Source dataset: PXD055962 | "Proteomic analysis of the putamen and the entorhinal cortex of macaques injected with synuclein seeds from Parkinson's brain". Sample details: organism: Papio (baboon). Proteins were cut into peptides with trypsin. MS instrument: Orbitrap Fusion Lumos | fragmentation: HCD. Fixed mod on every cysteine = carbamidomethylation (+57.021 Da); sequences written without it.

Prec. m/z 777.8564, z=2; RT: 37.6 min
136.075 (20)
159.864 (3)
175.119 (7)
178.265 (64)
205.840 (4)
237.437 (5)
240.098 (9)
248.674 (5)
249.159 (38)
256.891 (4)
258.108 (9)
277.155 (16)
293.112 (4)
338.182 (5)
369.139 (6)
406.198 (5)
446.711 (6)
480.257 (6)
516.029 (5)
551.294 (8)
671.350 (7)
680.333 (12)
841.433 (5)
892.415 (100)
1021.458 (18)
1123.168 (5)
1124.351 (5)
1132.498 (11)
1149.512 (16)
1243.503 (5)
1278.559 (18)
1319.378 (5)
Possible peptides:
1. LYEQEPDEAAAYR (prob. 99%)
PTMs: none | Chemical formula: C68H99N17O25 | Precursor error: -1.0 ppm | Explained intensity: 71%
Interpreted peaks:
175.119,y1
338.182,y2
480.257,y4
551.294,y5
680.333,y6
892.415,y8
446.711,y8++
1021.458,y9
1149.512,y10
1278.559,y11
277.155,b2
406.198,b3
1132.498,y10-NH3
249.159,a2
240.098,int. EQ-H2O
258.108,int. EQ
293.112,int. YE
136.075,immonium Y